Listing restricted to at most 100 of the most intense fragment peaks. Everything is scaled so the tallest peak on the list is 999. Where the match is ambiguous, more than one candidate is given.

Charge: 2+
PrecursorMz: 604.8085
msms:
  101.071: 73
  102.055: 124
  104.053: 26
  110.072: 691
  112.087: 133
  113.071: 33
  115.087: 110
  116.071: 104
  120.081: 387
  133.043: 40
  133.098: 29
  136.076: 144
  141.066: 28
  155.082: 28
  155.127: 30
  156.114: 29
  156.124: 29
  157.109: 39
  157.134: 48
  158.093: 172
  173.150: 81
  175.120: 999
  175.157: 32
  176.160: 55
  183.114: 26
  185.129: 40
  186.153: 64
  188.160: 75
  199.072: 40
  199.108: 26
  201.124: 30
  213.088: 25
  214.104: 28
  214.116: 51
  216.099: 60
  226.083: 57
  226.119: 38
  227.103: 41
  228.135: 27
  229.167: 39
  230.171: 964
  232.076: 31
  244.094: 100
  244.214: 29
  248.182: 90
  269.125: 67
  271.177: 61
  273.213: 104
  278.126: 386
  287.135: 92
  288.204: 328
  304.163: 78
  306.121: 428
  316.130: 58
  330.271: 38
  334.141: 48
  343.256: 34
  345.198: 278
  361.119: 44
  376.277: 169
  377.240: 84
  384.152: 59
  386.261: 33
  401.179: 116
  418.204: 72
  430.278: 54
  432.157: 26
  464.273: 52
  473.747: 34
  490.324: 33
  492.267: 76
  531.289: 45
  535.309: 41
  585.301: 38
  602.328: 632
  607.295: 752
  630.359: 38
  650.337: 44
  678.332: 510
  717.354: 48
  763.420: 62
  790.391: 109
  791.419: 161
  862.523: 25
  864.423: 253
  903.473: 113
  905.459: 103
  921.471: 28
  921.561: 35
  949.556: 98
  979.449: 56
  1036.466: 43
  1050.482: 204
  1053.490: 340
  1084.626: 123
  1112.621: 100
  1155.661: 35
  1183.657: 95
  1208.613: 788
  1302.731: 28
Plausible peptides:
- [TMT6plex]-DFDALNER (confidence 0.99)
PTMs: a TMT 6/10/11-plex tag on the N-terminus | Matched intensity: 54% | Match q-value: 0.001
Fragment assignments: [(175.120, "y1"), (304.163, "y2"), (418.204, "y3"), (531.289, "y4"), (602.328, "y5"), (717.354, "y6"), (864.423, "y7"), (345.198, "b1"), (492.267, "b2"), (607.295, "b3"), (678.332, "b4"), (791.419, "b5"), (905.459, "b6"), (157.109, "y1-H2O"), (158.093, "y1-NH3"), (287.135, "y2-NH3"), (401.179, "y3-NH3"), (585.301, "y5-NH3"), (464.273, "a2"), (650.337, "a4"), (763.420, "a5"), (1208.613, "p"), (334.141, "internal FDA"), (102.055, "E immonium"), (112.087, "R-NH3 immonium"), (120.081, "F immonium"), (230.171, "cleaved tag")]

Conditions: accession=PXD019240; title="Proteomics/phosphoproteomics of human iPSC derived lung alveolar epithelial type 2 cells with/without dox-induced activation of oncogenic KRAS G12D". The sample was taken from Homo sapiens. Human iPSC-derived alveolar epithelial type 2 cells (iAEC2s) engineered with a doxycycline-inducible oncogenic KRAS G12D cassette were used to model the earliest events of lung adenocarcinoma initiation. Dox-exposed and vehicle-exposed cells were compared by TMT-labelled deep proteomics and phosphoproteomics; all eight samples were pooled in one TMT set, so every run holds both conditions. The sample: strain: iPSC line with NKX2-1 GFP and SFTPC tdTomato reporters; material: iPSC-derived alveolar epithelial type 2 cells; genotype: doxycycline-inducible KRAS G12D in AAVS1; extract: whole proteome; tmt mix: doxycycline vs vehicle. The enzyme used for digestion was trypsin. Mass spectrometer: Q Exactive HF-X. Fragment peaks have been charge-reduced to 1+ wherever their charge could be determined.